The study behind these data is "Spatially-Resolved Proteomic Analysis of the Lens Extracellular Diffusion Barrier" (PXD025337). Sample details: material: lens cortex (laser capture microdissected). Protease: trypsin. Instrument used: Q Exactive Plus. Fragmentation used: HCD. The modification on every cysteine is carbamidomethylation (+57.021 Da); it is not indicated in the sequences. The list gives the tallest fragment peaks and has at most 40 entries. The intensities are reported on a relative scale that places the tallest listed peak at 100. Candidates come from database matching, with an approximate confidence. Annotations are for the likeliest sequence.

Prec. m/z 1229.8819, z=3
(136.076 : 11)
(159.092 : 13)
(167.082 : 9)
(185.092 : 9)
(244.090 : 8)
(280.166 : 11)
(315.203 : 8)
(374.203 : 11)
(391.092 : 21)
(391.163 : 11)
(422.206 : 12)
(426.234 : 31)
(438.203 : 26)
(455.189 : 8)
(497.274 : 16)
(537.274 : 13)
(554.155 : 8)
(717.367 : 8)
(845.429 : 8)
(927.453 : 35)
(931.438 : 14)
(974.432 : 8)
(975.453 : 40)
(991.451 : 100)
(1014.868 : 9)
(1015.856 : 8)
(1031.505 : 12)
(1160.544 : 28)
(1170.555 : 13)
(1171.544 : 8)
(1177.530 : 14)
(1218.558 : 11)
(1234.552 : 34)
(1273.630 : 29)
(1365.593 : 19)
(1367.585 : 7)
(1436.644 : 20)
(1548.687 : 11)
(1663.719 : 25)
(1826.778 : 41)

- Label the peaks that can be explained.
  438.203 y(4) | 537.274 y(5) +V | 991.451 y(9) | 1177.530 y(10) +W | 1234.552 y(11) +G | 1365.593 y(12) +M | 1436.644 y(13) +A | 931.438 y(17)++ | 244.090 b(2) +EN | 391.163 b(3) +F | 717.367 b(6) +IGR | 845.429 b(7) +Q | 1031.505 b(8) +W | 1160.544 b(9) +E | 1273.630 b(10) +I | 1548.687 b(12) +CD | 1663.719 b(13) +D | 1826.778 b(14) +Y | 374.203 y(4)-CH4SO | 927.453 y(9)-CH4SO | 974.432 y(9)-NH3 | 1170.555 y(11)-CH4SO | 167.082 internal-PS-H2O | 185.092 internal-PS | 391.092 internal-CDD | 426.234 internal-PSLQ | 455.189 internal-PNNE | 497.274 internal-PSLQA | 554.155 internal-CDDY | 136.076 Y immonium | 159.092 W immonium

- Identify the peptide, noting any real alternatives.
  ENFIGRQWEICDDYPSLQAMGWPNNEVGSM(+15.99)K, 0.99

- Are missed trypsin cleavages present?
  1; cleavage was missed after R6.

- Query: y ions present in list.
  y4, y5, y9, y10, y11, y12, y13 and y17.

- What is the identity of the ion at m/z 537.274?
  m/z 537.274 is due to y(5), that is, the last 5 residues (VGSMK), charge 1+.

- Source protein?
  Beta-crystallin A3 (CRYBA1, P11843), residues 132 to 162.